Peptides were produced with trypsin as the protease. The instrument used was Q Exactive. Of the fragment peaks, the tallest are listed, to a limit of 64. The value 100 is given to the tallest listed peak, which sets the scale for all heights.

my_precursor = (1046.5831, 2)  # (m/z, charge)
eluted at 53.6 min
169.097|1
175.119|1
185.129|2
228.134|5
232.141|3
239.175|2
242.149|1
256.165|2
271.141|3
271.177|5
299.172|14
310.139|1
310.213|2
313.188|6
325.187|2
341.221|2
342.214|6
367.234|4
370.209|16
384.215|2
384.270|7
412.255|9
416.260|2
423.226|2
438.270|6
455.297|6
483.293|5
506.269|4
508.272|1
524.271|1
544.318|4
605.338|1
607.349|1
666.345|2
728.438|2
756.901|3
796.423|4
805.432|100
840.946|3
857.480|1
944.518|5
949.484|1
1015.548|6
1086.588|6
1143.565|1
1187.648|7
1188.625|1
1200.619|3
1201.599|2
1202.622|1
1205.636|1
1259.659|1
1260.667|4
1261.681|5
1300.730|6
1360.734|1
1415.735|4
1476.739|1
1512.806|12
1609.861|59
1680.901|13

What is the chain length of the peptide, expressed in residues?
The peptide is 23 residues long.

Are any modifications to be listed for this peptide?
The answer is no.

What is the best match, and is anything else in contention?
IAAGVAPPDLTAASEALGAALGR (0.99)

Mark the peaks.
int. AP = 169.097; y1 = 175.119; b2 = 185.129; int. AGV = 228.134; y2 = 232.141; int. ALG = 242.149; b3 = 256.165; int. AAGV = 299.172; int. PPD = 310.139; b4 = 313.188; int. GVAP = 325.187; b5 = 412.255; y4 = 416.260; int. PPDL = 423.226; a6 = 455.297; b6 = 483.293; y11++ = 508.272; int. PPDLT = 524.271; y6 = 544.318; y8 = 728.438; y16++ = 756.901; y17-H2O++ = 796.423; y17++ = 805.432; y18++ = 840.946; y9 = 857.480; y10 = 944.518; y11 = 1015.548; y12 = 1086.588; y13 = 1187.648; y14 = 1300.730; y15 = 1415.735; y16 = 1512.806; y17 = 1609.861; y18 = 1680.901

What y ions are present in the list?
y1, y2, y4, y6, y8, y9, y10, y11, y12, y13, y14, y15, y16, y17 and y18.